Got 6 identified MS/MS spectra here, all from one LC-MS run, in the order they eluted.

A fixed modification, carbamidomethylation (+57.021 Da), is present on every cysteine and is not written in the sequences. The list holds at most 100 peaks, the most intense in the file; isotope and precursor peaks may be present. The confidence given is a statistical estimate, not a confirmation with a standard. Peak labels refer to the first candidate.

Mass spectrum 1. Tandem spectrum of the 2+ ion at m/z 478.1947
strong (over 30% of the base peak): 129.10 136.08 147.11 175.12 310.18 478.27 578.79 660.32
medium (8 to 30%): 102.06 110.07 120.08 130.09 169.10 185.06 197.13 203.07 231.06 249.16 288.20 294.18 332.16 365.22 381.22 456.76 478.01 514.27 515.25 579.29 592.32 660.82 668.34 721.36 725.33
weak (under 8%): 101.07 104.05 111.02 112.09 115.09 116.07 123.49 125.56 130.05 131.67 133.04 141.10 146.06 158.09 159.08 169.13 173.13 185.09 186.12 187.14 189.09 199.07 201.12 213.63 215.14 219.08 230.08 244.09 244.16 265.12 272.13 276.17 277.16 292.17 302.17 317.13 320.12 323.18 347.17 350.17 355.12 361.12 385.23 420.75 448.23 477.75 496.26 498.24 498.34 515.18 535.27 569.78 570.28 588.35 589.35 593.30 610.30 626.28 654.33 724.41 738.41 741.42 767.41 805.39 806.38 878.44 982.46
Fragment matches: 104.05 = immonium M, 120.08 = immonium F, 129.10 = y1-H2O, 130.09 = y1-NH3, 147.11 = y1, 203.07 = a2, 231.06 = b2, 276.17 = y2-H2O, 277.16 = y2-NH3, 294.18 = y2, 365.22 = y3, 496.26 = y4, 610.30 = y5, 725.33 = y6
Candidate peptides:
1. DDDNMAFK	almost certain, 99%
Calculated mass: 954.3753 Da
Explained intensity: 18%
Backbone bonds with an ion: 6 of 7
Residues whose order the peaks leave open: none

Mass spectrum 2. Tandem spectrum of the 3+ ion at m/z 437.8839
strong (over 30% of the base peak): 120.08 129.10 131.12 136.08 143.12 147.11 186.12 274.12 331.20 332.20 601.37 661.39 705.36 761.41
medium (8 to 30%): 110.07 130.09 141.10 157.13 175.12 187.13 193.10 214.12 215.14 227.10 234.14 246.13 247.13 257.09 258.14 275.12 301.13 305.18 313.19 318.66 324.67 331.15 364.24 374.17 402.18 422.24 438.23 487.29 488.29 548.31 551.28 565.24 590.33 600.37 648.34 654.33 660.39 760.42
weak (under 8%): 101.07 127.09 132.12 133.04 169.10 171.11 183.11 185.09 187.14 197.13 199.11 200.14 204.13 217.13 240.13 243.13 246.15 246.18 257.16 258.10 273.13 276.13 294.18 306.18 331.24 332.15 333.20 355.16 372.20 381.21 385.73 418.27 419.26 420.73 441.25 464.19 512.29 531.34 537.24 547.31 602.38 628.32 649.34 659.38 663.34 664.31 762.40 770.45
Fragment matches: 101.07 = immonium Q, 110.07 = immonium H, 120.08 = immonium F, 129.10 = y1-H2O, 130.09 = y1-NH3, 136.08 = immonium Y, 147.11 = y1, 257.16 = y2-H2O, 258.14 = y2-NH3, 274.12 = b4-H2O^2, 324.67 = y5^2, 374.17 = internal-PEF, 402.18 = b3, 422.24 = y3, 464.19 = internal-YHY, 537.24 = a4, 551.28 = y4, 565.24 = b4, 648.34 = y5, 649.34 = y5 isotope, 664.31 = b5
Candidate peptides:
1. TYHYVPEFQK	almost certain, 99%
Calculated mass: 1310.6295 Da
Explained intensity: 27%
Backbone bonds with an ion: 6 of 9
Residues whose order the peaks leave open: T1-H3, F8-Q9

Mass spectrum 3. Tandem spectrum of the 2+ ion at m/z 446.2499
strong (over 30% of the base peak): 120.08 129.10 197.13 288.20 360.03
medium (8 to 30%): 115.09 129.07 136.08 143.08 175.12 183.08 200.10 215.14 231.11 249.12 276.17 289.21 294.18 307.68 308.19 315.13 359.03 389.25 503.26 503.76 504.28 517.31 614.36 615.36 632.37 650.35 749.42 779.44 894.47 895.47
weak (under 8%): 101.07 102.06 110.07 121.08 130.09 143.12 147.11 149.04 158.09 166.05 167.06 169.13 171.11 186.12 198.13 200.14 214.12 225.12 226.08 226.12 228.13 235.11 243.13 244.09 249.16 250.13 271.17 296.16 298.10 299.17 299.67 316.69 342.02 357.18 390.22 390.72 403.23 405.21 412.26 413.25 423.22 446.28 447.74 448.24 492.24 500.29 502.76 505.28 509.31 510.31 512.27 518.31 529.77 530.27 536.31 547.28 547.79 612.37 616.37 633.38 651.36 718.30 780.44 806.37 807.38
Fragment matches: 102.06 = immonium E, 115.09 = a2, 120.08 = immonium F, 121.08 = immonium F isotope, 129.10 = y1-H2O, 130.09 = y1-NH3, 143.08 = b2, 147.11 = y1, 276.17 = y2-H2O, 294.18 = y2, 405.21 = y3-H2O, 423.22 = y3, 536.31 = y4, 650.35 = y5, 651.36 = y5 isotope, 749.42 = y6
Candidate peptides:
1. AAVNIEFK	highly likely, 90%
Calculated mass: 890.4862 Da
Explained intensity: 20%
Backbone bonds with an ion: 6 of 7
Residues whose order the peaks leave open: none
Probable second peptide in the scan: EIAQDFKTDLR (3+, m/z 445.90): 175.12 = y1, 243.13 = b2, 288.20 = y2, 403.23 = y3, 504.28 = y4, 632.37 = y5, 779.44 = y6, 894.47 = y7

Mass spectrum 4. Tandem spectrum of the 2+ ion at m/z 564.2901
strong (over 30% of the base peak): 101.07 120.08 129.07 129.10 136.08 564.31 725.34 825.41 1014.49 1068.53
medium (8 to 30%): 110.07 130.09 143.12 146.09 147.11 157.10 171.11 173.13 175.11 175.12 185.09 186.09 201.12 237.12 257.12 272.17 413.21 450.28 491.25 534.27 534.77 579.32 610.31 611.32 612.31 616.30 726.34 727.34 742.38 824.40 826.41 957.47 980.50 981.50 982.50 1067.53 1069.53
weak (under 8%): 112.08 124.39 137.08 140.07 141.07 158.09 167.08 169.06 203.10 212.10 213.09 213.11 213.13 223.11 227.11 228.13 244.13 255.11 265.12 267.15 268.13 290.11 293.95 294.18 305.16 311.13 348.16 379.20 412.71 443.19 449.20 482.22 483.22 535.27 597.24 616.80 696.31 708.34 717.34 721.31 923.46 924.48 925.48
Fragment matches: 120.08 = immonium F, 129.10 = y1-H2O, 130.09 = y1-NH3, 136.08 = immonium Y, 137.08 = immonium Y isotope, 143.12 = a2, 147.11 = y1, 171.11 = b2, 228.13 = b3, 267.15 = b4-H2O, 294.18 = y2, 413.21 = y7-H2O^2, 449.20 = internal-YGEV, 579.32 = y5, 742.38 = y6, 825.41 = y7-H2O, 826.41 = y7-H2O isotope, 957.47 = y9, 1014.49 = y10
Candidate peptides:
1. LGGGTYGEVFK	almost certain, 99%
Calculated mass: 1126.5659 Da
Explained intensity: 28%
Backbone bonds with an ion: 7 of 10
Residues whose order the peaks leave open: G4-T5, G7-V9
Probable second peptide in the scan: AGQTTYSGVVDCFRK (3+, m/z 563.61): 129.07 = b2, 257.12 = b3, 610.31 = y4, 725.34 = y5, 980.50 = y8, 1067.53 = y9

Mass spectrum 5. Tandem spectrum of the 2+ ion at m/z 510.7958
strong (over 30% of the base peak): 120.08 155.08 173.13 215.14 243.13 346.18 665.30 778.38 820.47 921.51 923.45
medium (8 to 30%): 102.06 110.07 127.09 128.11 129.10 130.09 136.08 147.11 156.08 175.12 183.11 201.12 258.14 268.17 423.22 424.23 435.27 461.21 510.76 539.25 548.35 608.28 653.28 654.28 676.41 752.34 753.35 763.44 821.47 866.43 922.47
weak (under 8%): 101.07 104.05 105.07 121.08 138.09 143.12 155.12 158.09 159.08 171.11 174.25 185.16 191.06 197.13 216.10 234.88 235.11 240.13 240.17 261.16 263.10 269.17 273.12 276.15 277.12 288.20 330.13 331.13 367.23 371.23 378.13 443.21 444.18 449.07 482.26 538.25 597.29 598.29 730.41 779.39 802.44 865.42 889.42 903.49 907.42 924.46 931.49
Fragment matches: 101.07 = immonium Q, 120.08 = immonium F, 121.08 = immonium F isotope, 158.09 = y1-NH3, 173.13 = a2, 175.12 = y1, 183.11 = b2-H2O, 201.12 = b2, 240.13 = b3-H2O, 258.14 = b3, 273.12 = internal-GSQ, 288.20 = y2, 435.27 = y3, 548.35 = y4, 676.41 = y5, 763.44 = y6, 820.47 = y7, 821.47 = y7 isotope, 921.51 = y8
Candidate peptides:
1. VTGSQLFLR	almost certain, 99%
Calculated mass: 1019.5764 Da
Explained intensity: 30%
Backbone bonds with an ion: 8 of 8
Residues whose order the peaks leave open: none

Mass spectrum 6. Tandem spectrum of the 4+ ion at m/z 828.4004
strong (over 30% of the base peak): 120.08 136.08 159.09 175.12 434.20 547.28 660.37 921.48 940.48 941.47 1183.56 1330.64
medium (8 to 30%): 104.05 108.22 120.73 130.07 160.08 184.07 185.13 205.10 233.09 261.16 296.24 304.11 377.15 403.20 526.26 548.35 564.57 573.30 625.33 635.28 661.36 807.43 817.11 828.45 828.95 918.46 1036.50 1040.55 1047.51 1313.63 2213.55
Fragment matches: 104.05 = immonium M, 120.08 = immonium F, 159.09 = immonium W, 175.12 = y1, 185.13 = internal-AI, 205.10 = a2, 233.09 = b2, 261.16 = internal-IF, 304.11 = internal-TSD, 377.15 = internal-FDN, 403.20 = internal-PFSA, 434.20 = y4, 547.28 = y5, 573.30 = internal-PFSAIG, 635.28 = b6, 660.37 = y6, 807.43 = y7, 918.46 = b9, 921.48 = y8, 1036.50 = y9, 1047.51 = b10, 1183.56 = y10, 1313.63 = y11-NH3, 1330.64 = y11
Candidate peptides:
1. MTPFSAIGLELWSMTSDIFFDNFIISGDR	highly likely, 90%
Calculated mass: 3309.5726 Da
Explained intensity: 65%
Backbone bonds with an ion: 13 of 28
Residues whose order the peaks leave open: M1-T2, P3-A6, I7-L9, L11-I18, S26-D28

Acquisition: Derived from Mus musculus. enzyme=trypsin.